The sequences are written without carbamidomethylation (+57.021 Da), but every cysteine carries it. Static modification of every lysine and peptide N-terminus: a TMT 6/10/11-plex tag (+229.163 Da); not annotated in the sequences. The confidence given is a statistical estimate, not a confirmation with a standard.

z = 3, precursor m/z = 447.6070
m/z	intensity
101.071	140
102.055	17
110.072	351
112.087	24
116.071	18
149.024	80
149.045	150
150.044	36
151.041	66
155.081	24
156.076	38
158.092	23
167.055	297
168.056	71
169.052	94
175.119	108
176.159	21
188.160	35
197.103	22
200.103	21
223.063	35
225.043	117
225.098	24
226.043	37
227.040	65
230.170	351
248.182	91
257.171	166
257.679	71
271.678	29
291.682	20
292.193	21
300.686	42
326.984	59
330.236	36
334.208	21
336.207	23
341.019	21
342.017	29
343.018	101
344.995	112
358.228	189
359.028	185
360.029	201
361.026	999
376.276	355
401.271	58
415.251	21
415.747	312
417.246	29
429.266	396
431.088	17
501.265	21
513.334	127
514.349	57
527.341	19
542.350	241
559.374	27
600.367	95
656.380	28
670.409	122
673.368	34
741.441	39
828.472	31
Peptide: QAIQASHK, probability 0.99
Calculated monoisotopic mass: 1339.7978 Da; Error: +1.0 ppm; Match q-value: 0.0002; Observed mass: 1339.799 Da
Annotated peaks:
- imm(Q), 101.07
- imm(H), 110.07
- tag ion, 230.17
- y2++, 257.17
- y3-H2O++, 291.68
- y3++, 300.69
- a1, 330.24
- y4++, 336.21
- b1, 358.23
- y1, 376.28
- a2, 401.27
- b2, 429.27
- y2, 513.33
- b3, 542.35
- y3, 600.37
- b4, 670.41
- b5, 741.44
- b6, 828.47

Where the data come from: In terms of species, the sample is from Canis lupus familiaris. The sample: material: blood plasma. Protease: trypsin. Instrument used: Q Exactive Plus.